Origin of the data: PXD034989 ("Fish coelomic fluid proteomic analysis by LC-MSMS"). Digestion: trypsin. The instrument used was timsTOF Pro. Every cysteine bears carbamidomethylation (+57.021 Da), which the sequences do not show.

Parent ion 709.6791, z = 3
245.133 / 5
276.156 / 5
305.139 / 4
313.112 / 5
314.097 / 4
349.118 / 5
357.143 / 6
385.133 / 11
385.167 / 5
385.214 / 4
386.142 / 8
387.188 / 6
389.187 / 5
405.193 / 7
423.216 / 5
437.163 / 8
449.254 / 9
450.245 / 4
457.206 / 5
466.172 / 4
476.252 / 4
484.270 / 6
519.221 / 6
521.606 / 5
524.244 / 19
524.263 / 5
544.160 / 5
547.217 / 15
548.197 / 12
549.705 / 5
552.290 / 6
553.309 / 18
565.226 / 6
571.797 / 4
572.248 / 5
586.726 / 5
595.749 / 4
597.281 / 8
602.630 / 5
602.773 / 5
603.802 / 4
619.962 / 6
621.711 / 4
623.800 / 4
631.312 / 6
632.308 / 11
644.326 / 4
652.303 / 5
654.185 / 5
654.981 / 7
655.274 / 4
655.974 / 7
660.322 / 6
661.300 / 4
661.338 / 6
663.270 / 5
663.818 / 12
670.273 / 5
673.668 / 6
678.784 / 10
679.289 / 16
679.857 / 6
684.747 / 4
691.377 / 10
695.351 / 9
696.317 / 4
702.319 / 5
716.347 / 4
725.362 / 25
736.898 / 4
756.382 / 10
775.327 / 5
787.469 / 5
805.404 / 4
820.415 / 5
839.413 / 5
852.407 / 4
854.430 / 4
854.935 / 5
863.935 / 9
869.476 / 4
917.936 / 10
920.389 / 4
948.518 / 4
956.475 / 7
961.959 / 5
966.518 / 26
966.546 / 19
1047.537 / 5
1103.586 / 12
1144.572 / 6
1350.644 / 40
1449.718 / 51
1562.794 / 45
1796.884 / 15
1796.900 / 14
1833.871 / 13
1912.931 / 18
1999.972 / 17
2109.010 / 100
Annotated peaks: 276.156 -> y2+ +EK, 405.193 -> y3+ +E, 756.382 -> y6+ +THL, 869.476 -> y7+ +L, 966.518 -> y8+ +P, 1103.586 -> y9+ +H, 552.290 -> y9++, 632.308 -> y10++ +C, 1350.644 -> y11+ +S, 1449.718 -> y12+ +V, 725.362 -> y12++, 1562.794 -> y13+ +L, 1796.900 -> y15+ +AY, 956.475 -> y16++ +D, 565.226 -> b5+, 387.188 -> y3-H2O+, 948.518 -> y8-H2O+, 623.800 -> y10-NH3++, 716.347 -> y12-H2O++, 854.430 -> y14-H2O++, 854.935 -> y14-NH3++, 313.112 -> b3-H2O+, 314.097 -> b3-NH3+, 385.133 -> b4-NH3+, 547.217 -> b5-H2O+, 548.197 -> b5-NH3+, 572.248 -> b10-H2O++, 1833.871 -> b16-H2O+, 917.936 -> b16-NH3++, 437.163 -> int(SDAY), 691.377 -> int(PLTHLE)
Putative IDs: {"QSDAYLVSCHPLTHLEEK": 0.99}
Elemental formula: C92H143N25O31S; Calculated monoisotopic mass: 2126.0103 Da; Mass error: +2.5 ppm; Explained intensity: 41%; Backbone bonds with an ion: 12 of 17; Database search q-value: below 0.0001; Protein match: Fibronectin (fn1b, A0A8C9ZX75); Protein positions: 2208-2225; Observed mass: 2126.015 Da; Order not fixed by the main ion series: Q1-S2, A4-Y5, T13-L15, E17-K18